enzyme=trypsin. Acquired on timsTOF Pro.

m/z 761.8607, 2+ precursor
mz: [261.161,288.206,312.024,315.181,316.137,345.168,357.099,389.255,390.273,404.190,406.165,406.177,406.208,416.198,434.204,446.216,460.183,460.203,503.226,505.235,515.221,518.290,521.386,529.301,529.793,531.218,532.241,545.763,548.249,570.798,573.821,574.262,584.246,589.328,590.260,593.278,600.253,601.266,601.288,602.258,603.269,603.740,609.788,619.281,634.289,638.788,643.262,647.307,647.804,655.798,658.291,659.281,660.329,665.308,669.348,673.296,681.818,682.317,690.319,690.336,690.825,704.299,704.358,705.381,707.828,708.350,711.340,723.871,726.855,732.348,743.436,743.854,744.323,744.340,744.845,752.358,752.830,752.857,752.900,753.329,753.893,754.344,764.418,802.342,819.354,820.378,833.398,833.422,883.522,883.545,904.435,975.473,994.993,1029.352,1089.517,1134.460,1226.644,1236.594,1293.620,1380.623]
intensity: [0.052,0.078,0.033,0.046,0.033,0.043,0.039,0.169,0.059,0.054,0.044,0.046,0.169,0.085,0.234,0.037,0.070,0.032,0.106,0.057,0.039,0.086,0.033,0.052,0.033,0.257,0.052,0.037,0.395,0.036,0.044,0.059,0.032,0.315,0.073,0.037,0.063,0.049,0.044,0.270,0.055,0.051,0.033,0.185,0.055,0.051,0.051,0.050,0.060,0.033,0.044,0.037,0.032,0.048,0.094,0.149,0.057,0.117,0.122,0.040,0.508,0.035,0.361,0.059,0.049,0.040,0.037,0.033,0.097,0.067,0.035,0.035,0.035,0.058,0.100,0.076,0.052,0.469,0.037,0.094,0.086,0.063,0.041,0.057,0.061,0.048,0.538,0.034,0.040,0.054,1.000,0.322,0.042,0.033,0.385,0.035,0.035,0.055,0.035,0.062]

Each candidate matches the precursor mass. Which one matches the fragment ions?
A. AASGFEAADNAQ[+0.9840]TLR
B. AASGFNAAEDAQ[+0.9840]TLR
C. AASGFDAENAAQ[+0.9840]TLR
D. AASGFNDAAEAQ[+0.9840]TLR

B, namely AASGFNAAEDAQ[+0.9840]TLR. b and y ions that find a matching peak: 13 for A, 20 for B, 12 for C and 14 for D.

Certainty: 99%
What each peak is: 288.206 -> y2 | 389.255 -> y3 | 404.190 -> int. FNAA | 406.208 -> a5 | 416.198 -> b5-H2O | 434.204 -> b5 | 518.290 -> y4 | 531.218 -> b6-NH3 | 548.249 -> b6 | 589.328 -> y5 | 601.266 -> b7-H2O | 602.258 -> b7-NH3 | 609.788 -> y11-H2O(2+) | 619.281 -> b7 | 638.788 -> y12-NH3(2+) | 647.307 -> y12(2+) | 647.804 -> y12(2+) 13C | 673.296 -> b8-NH3 | 681.818 -> y13-H2O(2+) | 682.317 -> y13-NH3(2+) | 690.319 -> b8 | 690.825 -> y13(2+) | 704.358 -> y6 | 752.857 -> prec-H2O(2+) | 802.342 -> b9-NH3 | 819.354 -> b9 | 833.398 -> y7 | 904.435 -> y8 | 975.473 -> y9 | 1089.517 -> y10 | 1134.460 -> b12 | 1236.594 -> y11 | 1293.620 -> y12 | 1380.623 -> y13